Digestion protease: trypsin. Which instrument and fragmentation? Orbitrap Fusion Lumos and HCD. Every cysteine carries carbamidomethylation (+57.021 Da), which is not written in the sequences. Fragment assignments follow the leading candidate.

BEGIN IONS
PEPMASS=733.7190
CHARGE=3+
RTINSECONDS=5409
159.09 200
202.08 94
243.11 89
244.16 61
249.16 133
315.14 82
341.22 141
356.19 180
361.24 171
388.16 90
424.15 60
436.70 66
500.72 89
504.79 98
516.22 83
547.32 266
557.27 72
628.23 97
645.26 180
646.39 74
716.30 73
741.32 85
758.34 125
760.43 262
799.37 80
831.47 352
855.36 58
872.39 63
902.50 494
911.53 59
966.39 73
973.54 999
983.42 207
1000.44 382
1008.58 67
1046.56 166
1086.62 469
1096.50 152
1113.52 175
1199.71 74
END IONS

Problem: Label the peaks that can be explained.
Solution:
  159.09 immonium W
  202.08 b2
  243.11 int NQ
  315.14 int WQ
  356.19 int LNQ
  361.24 y3
  388.16 b3
  516.22 b4
  547.32 y4
  557.27 int WQEL
  628.23 b5-NH3
  645.26 b5
  646.39 y5
  741.32 b6-NH3
  758.34 b6
  760.43 y6
  831.47 y7
  855.36 b7-NH3
  872.39 b7
  902.50 y8
  973.54 y9
  983.42 b8-NH3
  1000.44 b8
  1086.62 y10
  1096.50 b9-NH3
  1113.52 b9
  1199.71 y11

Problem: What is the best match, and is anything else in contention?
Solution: SNWQELNQLIAAANVWTIK (prob. 0.99)

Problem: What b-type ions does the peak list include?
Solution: b2, b3, b4, b5, b6, b7, b8 and b9.

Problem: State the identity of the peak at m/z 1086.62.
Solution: m/z: 1086.62 | Ion: y10 | Description: the last 10 residues (IAAANVWTIK), charge 1+

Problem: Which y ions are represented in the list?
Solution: y3, y4, y5, y6, y7, y8, y9, y10 and y11.